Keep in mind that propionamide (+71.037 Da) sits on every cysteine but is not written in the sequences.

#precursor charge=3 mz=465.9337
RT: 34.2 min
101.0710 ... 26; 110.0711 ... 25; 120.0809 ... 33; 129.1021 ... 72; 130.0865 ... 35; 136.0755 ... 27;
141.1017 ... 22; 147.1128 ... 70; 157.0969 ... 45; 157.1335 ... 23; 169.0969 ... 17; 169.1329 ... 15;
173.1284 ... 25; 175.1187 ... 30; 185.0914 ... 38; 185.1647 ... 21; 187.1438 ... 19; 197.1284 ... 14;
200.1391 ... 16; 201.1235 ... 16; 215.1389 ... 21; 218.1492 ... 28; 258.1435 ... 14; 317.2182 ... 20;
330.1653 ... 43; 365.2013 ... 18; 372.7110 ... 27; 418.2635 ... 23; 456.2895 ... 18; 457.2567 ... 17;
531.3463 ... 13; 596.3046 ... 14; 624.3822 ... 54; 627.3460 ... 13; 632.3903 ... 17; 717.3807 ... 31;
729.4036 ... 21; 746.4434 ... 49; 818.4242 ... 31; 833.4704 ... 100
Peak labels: 120.0809 -> imm. F; 129.1021 -> y1-H2O; 130.0865 -> y1-NH3; 147.1128 -> y1; 201.1235 -> y4-NH3(2+); 258.1435 -> b3; 317.2182 -> y3; 418.2635 -> y4; 531.3463 -> y5; 717.3807 -> b7
Proposed peptide: GSLTAMRFLTAVK with an M+1 precursor (90%)
Modified residues: none; Calculated mass: 1393.7752 Da; Neutral mass: 1394.779 Da (M+1 peak); Order not fixed by the main ion series: G1-L3, T4-R7, A11-V12

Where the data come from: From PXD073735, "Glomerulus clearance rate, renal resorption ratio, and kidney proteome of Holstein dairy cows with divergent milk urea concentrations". The sample was sourced from Bos taurus. Conditions of this sample: strain: German Holstein; material: kidney cortex and medulla; medium: total mixed ration, 15% crude protein. Digestion of the proteins employed trypsin. Instrument: Q Exactive HF.